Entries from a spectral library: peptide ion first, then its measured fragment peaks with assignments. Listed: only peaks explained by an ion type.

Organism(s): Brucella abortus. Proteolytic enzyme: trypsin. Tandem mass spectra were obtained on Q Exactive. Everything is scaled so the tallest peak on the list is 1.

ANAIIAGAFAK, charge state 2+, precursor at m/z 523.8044
120.081  0.16 immonium F
129.103  0.07 y1-H2O
130.087  0.02 y1-NH3
147.113  0.08 y1
157.133  0.10 int(AI-CO)
158.093  0.11 a2
169.061  0.20 b2-NH3
185.129  0.06 int(AI)
186.088  1.00 b2
200.104  0.03 int(AGA)
218.150  0.12 y2
219.114  0.02 int(AF)
229.128  0.02 a3
239.115  0.06 b3-H2O
240.099  0.07 b3-NH3
242.150  0.02 int(IAG)
257.125  0.85 b3
299.172  0.03 int(NAI)
313.188  0.10 int(IAGA)
342.214  0.06 a4
347.173  0.16 int(AGAF)
353.182  0.03 b4-NH3
365.220  0.22 y3
370.209  0.10 b4
436.255  0.07 y4
493.280  0.27 y5
564.315  0.54 y6
677.399  0.89 y7
790.481  0.29 y8
861.524  0.20 y9
Conf.: 99%

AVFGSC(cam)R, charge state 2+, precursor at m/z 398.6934
120.081  0.42 immonium F
143.118  0.61 a2
158.093  0.02 y1-NH3
175.120  0.10 y1
177.102  0.02 int(FG-CO)
205.098  0.02 int(FG)
248.071  0.02 int(SC(cam))
304.633  0.02 y5-H2O++
313.639  0.04 y5++
318.124  0.02 y2-NH3
335.150  0.02 y2
405.158  0.02 y3-NH3
422.184  0.09 y3
461.196  0.04 y4-H2O
462.175  0.02 y4-NH3
479.204  0.52 y4
609.248  0.07 y5-NH3
626.273  1.00 y5
Conf.: 99%

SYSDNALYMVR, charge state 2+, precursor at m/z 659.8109
136.076  0.23 immonium Y
158.092  0.02 y1-NH3
175.119  0.11 y1
203.067  0.02 int(SD)
223.108  1.00 a2
251.104  0.17 b2
257.164  0.02 y2-NH3
274.187  0.03 y2
317.108  0.02 int(SDN)
338.134  0.02 b3
388.150  0.05 int(SDNA)
405.229  0.14 y3
550.178  0.05 b5-NH3
568.293  0.32 y4
681.378  0.28 y5
752.411  0.20 y6
866.457  0.25 y7
981.487  0.21 y8
1050.506  0.03 y9-H2O
1051.487  0.03 y9-NH3
1068.516  0.77 y9
Conf.: 99%

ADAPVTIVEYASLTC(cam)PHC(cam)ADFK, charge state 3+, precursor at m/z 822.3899
129.103  0.07 y1-H2O
136.076  0.08 immonium Y
147.113  0.18 y1
159.077  0.16 a2
197.130  0.43 int(PV)
201.124  0.06 int(VT)
215.139  0.20 int(TI)
229.119  0.21 int(VE)
258.109  0.15 b3
268.166  0.07 int(APV)
276.170  0.06 y2-H2O
280.166  0.33 int(PVT-H2O)
294.181  0.66 y2
298.178  0.43 int(PVT)
312.129  0.20 y5-NH3++
314.208  0.17 int(VTI)
342.205  0.06 int(IVE)
355.160  0.09 b4
392.183  0.09 y3-NH3
409.211  0.05 y3
411.261  0.21 int(PVTI)
443.250  0.06 int(TIVE)
454.232  0.14 b5
463.217  0.06 y4-NH3
581.214  0.17 int(PHC(cam)AD)
639.372  0.06 int(PVTIVE)
640.275  0.21 y5
703.814  0.15 y12++
777.336  0.22 y6
785.347  0.20 y13++
785.849  0.23 y13++ M+1
840.859  0.06 y14-H2O++
849.862  0.15 y14++
874.388  1.00 y7
899.396  0.24 y15++
955.947  0.06 y16++
1006.461  0.14 y17++
1034.417  0.35 y8
1135.469  0.70 y9
1248.544  0.23 y10
1335.588  0.54 y11
1406.611  0.37 y12
1569.666  0.24 y13
1698.717  0.14 y14
1699.714  0.21 y14 M+1
1797.804  0.06 y15
Conf.: 99%

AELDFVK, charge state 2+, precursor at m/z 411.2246
120.081  0.69 immonium F
129.103  0.15 y1-H2O
173.093  1.00 a2
201.088  0.46 b2
228.170  0.03 y2-H2O
246.182  0.25 y2
340.150  0.09 int(ELD-H2O)
358.163  0.07 int(ELD)
362.174  0.03 int(DFV)
376.187  0.47 int(LDF)
393.250  0.32 y3
475.257  0.06 int(LDFV)
505.229  0.03 int(ELDF)
508.276  0.35 y4
621.362  0.76 y5
732.396  0.11 y6-H2O
750.403  0.18 y6
Conf.: 99%